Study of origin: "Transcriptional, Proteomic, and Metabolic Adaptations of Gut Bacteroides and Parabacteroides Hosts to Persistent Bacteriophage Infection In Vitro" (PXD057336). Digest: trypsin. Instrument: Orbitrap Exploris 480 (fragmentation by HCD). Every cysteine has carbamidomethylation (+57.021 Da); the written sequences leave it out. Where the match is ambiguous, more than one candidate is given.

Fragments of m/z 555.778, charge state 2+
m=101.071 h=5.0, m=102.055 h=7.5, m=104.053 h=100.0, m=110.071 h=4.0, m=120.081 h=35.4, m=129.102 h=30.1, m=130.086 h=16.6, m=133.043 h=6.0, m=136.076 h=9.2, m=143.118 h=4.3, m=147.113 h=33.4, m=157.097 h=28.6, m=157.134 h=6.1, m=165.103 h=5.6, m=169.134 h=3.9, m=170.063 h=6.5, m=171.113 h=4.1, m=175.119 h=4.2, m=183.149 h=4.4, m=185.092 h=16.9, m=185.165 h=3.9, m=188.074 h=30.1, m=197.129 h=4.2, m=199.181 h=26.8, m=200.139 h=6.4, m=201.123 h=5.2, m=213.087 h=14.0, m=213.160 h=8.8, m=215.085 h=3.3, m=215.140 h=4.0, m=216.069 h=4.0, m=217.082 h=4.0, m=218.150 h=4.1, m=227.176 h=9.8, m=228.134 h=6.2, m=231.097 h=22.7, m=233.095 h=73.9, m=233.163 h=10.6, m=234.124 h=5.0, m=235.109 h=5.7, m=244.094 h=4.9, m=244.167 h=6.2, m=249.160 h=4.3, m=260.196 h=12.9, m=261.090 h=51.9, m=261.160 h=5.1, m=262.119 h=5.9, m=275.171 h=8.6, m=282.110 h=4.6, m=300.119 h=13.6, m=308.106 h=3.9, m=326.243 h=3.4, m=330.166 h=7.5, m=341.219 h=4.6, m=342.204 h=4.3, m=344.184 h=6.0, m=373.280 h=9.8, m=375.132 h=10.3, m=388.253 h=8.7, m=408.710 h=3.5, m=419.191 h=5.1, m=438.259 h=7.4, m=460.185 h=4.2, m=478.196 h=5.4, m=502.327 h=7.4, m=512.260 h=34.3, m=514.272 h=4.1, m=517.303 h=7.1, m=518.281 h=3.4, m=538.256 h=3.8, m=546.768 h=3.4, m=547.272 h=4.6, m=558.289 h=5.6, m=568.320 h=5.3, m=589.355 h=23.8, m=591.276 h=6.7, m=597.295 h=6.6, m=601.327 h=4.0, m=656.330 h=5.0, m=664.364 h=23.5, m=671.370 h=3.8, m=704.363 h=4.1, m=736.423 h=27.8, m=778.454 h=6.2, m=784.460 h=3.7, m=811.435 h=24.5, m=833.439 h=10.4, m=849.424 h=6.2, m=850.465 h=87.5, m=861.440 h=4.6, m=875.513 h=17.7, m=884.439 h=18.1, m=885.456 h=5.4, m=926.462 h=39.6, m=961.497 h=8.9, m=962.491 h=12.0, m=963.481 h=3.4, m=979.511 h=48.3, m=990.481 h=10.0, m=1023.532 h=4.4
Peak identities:
| m/z | ion |
|---|---|
| 102.055 | imm. E |
| 120.081 | imm. F |
| 129.102 | y1-H2O |
| 130.086 | y1-NH3 |
| 147.113 | y1 |
| 157.097 | a2 |
| 185.092 | b2 |
| 200.139 | y2-H2O |
| 201.123 | y2-NH3 |
| 218.150 | y2 |
| 275.171 | y3 |
| 282.110 | b3-H2O |
| 300.119 | b3 |
| 388.253 | y4 |
| 512.260 | y9²⁺ |
| 517.303 | y5 |
| 546.768 | parent-H2O²⁺ |
| 547.272 | parent-H2O²⁺ 13C |
| 664.364 | y6 |
| 811.435 | y7 |
| 926.462 | y8 |
First choice: SPDFFELGAK (prob. 99%)
Elemental formula: C52H75N11O16
Bond coverage: 9 of 9
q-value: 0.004
Probable second peptide in the scan: MENFSELIK [z=2] - y2 260.196, b2 261.090, y3 373.280, b3 375.132, y5 589.355, y6 736.423, y7 850.465, y8 979.511